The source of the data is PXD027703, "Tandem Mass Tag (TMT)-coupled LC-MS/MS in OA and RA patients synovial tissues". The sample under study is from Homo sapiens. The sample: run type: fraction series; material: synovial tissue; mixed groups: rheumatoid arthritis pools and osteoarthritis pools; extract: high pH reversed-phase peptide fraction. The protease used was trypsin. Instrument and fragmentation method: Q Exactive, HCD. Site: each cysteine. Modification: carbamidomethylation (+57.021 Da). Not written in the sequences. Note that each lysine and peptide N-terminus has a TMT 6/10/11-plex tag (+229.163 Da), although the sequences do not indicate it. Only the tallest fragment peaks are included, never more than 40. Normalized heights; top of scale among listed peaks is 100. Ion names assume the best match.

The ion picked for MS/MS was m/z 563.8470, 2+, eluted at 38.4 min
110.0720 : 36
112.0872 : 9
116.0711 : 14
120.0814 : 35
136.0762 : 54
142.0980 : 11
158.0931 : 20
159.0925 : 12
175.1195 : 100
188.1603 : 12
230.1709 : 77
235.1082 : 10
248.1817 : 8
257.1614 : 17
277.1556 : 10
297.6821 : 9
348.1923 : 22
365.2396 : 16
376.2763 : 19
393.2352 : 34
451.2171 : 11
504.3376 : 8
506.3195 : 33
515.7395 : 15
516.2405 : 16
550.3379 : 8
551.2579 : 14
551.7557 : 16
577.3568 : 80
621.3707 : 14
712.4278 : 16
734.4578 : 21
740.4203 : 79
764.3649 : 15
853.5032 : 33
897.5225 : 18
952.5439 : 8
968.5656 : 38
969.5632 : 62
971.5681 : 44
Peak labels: {"y1": 175.1195, "y4": 550.3379, "y5": 621.3707, "y6": 734.4578, "b1": 393.2352, "b2": 506.3195, "b3": 577.3568, "b4": 740.4203, "b5": 853.5032, "y1-NH3": 158.0931, "y2-NH3": 257.1614, "a1": 365.2396, "a4": 712.4278, "int(AY)": 235.1082, "int(YL)": 277.1556, "int(IAY)": 348.1923, "immonium R-NH3": 112.0872, "immonium Y": 136.0762, "intact tag": 230.1709}
Putative IDs:
* YIAYLVR	near certain
Formula: C52[13C]4H88N11[15N]O12; Error: +4.0 ppm; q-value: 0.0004; Protein match: Collagen alpha-3(VI) chain (COL6A3, P12111); Organism: Homo sapiens; Measured neutral mass: 1125.679 Da